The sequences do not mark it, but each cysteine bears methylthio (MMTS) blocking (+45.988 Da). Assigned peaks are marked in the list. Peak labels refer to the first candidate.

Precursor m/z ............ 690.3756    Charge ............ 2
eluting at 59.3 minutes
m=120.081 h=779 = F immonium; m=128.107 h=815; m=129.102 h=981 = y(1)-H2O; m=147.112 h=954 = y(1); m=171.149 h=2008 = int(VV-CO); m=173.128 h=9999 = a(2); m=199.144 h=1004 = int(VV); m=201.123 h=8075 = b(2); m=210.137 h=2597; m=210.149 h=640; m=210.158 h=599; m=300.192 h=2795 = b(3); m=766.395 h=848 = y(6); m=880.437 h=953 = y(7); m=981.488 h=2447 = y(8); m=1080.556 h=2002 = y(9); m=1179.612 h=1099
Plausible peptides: {"SIVVTNFEETIK": "confident"}
Elemental formula: C62H102N14O21 | Theoretical neutral mass: 1378.7344 Da | Precursor mass error: +1.6 ppm | Matched intensity: 85% | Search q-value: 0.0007 | Species: Caenorhabditis elegans

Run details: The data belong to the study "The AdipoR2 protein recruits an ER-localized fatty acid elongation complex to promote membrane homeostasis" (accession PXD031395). Organisms in this study: Caenorhabditis elegans and Homo sapiens. Recorded for this sample: material: whole worms; genotype: HA::PAQR-2 (endogenous tag); extract: anti-HA immunoprecipitate; method: Q Exactive HF, HCD. Digested with trypsin. Fragment ions were generated by HCD.